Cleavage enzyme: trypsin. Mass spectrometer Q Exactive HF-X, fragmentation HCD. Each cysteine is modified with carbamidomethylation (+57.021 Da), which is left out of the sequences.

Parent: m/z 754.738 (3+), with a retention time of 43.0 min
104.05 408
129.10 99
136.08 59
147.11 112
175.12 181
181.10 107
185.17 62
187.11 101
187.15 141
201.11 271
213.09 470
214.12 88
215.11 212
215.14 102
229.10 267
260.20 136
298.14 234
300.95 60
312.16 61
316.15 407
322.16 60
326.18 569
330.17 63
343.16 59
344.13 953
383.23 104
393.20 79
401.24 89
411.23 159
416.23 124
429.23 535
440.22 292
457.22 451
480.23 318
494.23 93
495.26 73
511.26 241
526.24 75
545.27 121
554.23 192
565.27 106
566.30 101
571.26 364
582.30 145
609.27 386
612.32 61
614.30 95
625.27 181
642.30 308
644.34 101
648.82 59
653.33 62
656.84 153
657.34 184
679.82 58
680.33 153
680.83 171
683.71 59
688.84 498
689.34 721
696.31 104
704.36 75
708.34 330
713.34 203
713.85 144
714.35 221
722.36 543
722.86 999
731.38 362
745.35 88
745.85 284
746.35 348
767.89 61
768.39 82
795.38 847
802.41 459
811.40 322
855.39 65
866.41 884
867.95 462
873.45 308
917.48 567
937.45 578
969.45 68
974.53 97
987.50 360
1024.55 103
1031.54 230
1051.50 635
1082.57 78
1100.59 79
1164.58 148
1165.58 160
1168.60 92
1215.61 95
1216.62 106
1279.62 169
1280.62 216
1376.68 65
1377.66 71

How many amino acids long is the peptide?
20 residues in total.

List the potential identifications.
VDTIVISTQHHPDTEISELK [0.99]

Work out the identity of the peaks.
y16++ = 917.48; y15++ = 867.95; b3 = 316.15; y14++ = 811.40; b3-H2O = 298.14; y9 = 1031.54; b2 = 215.11; b4-H2O = 411.23; b13-NH3++ = 713.85; y2 = 260.20; y1 = 147.11; y18++ = 1024.55; a2 = 187.11; y1-H2O = 129.10; y10 = 1168.60; int(VIST) = 401.24; y13++ iso1 = 768.39; int(DTI) = 330.17; y11++ = 653.33; y13++ = 767.89; int(DTI-H2O) = 312.16
Looks chimeric with: MPDLNAASVESAM[Oxidation]R [z=2] - y1 = 175.12; b2 = 229.10; y2 = 322.16; b3 = 344.13; y3 = 393.20; b4 = 457.22; y4 = 480.23; b5 = 571.26; y5 = 609.27; b6 = 642.30; y6 = 708.34; b7 = 713.34; y7 = 795.38; y8 = 866.41; y9 = 937.45; y10 = 1051.50; y11 = 1164.58; y12 = 1279.62